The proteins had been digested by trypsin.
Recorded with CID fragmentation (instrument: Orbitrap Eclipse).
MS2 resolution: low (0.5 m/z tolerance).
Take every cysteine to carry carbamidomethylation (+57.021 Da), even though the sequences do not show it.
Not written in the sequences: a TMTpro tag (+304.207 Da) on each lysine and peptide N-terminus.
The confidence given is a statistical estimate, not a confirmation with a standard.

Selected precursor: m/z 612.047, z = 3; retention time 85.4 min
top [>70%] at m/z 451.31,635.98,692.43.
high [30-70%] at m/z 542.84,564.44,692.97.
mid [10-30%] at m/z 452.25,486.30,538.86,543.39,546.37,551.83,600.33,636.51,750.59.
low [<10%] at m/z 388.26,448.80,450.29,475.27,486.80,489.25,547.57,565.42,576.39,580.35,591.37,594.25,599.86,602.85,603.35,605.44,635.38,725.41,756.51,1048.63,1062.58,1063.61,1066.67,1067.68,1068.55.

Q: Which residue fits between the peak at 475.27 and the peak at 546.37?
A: Gap of 71.10 observed, consistent with residue mass 71.04 for alanine (A).

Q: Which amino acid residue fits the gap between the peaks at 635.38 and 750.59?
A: The separation is 115.21, consistent with aspartate (D) at residue mass 115.03.

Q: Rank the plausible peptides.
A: AVAPLSAGIDALK
Chance of being right: 0.99

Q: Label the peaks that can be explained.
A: 448.80 b7-H2O²⁺, 451.31 y1, 452.25 y1+i, 475.27 b2, 486.30 b8²⁺, 542.84 b9²⁺, 546.37 b3, 547.57 b3+i, 564.44 y2, 565.42 y2+i, 591.37 b10-H2O²⁺, 600.33 b10²⁺, 635.38 y3, 635.98 b11²⁺, 692.43 b12²⁺, 750.59 y4, 756.51 b5, 1066.67 b9-H2O

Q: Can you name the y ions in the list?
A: y1, y2, y3 and y4.

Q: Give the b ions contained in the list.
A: b2, b3, b5, b8, b9, b10, b11 and b12.

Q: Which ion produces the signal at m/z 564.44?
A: m/z 564.44 is labelled y2, which refers to the last 2 residues (LK), charge 1+.